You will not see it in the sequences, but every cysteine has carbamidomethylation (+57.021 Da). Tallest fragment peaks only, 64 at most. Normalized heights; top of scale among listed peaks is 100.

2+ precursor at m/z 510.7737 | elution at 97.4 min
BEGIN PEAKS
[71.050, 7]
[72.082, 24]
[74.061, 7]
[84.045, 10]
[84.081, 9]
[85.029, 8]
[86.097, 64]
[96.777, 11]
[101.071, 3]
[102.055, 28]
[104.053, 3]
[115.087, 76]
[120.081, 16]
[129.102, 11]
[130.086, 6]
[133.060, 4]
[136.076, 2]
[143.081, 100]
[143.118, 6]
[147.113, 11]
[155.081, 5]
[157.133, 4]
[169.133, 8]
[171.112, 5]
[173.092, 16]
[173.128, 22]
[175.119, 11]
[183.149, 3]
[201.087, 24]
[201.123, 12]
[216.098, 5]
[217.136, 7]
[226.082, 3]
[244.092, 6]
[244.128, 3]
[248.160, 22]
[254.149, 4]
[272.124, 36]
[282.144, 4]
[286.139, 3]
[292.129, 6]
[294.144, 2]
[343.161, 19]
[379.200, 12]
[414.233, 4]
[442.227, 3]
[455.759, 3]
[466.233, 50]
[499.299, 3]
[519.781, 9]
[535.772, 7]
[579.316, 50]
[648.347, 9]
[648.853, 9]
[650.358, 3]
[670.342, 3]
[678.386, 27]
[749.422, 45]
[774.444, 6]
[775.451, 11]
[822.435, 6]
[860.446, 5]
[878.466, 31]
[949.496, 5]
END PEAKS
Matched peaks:
y1 +K 147.113
y2 +T 248.160
y3 +M 379.200
y4 +S 466.233
y5 +L 579.316
y6 +V 678.386
y7 +A 749.422
y8 +E 878.466
y9 +A 949.496
b2 +AA 143.081
b3 +E 272.124
b4 +A 343.161
b5 +V 442.227
y1-H2O 129.102
y1-NH3 130.086
y8-H2O 860.446
a2 115.087
a3 244.128
a5 414.233
int AV-CO 143.118
int AV 171.112
int AE-CO 173.092
int LS-CO 173.128
int AE 201.087
int LS 201.123
imm. V 72.082
imm. T 74.061
imm. E-H2O 84.045
imm. K-NH3 84.081
imm. L/I 86.097
imm. E 102.055
imm. M 104.053
Possible sequences:
  AAEAVLSMTK - almost certain
Modifications: none
Chemical formula: C43H77N11O15S
Mass error: +0.7 ppm
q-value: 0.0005
Observed mass: 1019.533 Da
Termini: one end was not made by the enzyme
Order taken from the database: none

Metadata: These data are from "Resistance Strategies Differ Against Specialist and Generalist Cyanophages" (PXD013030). Conditions of this sample: organism: Synechococcus; treatment: cyanophage infection. Proteolysis was carried out with trypsin. MS2 spectra: HCD, acquired on Q Exactive.